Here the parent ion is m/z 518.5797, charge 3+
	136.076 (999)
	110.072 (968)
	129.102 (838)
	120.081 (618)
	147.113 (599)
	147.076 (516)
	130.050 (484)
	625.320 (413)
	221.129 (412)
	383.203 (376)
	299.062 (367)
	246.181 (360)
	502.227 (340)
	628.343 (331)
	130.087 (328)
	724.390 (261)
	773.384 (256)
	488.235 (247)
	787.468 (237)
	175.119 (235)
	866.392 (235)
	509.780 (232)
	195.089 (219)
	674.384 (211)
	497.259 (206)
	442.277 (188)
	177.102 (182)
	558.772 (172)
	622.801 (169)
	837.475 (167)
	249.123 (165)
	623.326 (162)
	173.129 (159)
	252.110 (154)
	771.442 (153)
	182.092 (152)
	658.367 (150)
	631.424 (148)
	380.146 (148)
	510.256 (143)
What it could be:
1) HGGPNQQFHLQYQ: confident
PTMs: none; Precursor error: +0.1 ppm; Share of listed intensity explained: 38%; Bond coverage: 7 of 12; Source protein: Ricin B lectin domain-containing protein (GEV33_010580, A0A8J6HCD2); Organism: Tenebrio molitor; Residues the ladder does not order: H1-G2, P4-F8
Assignments: immonium H (110.072), immonium F (120.081), y1-NH3 (130.050), immonium Y (136.076), y1 (147.076), b2 (195.089), b3 (252.110), b9^2+ (502.227), b10^2+ (558.772), b11^2+ (622.801), b8 (866.392)

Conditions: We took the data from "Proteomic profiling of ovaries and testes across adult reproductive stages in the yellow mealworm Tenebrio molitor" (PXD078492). The material is from Tenebrio molitor. The protease here was trypsin. Instrument: Q Exactive HF (fragmentation by HCD).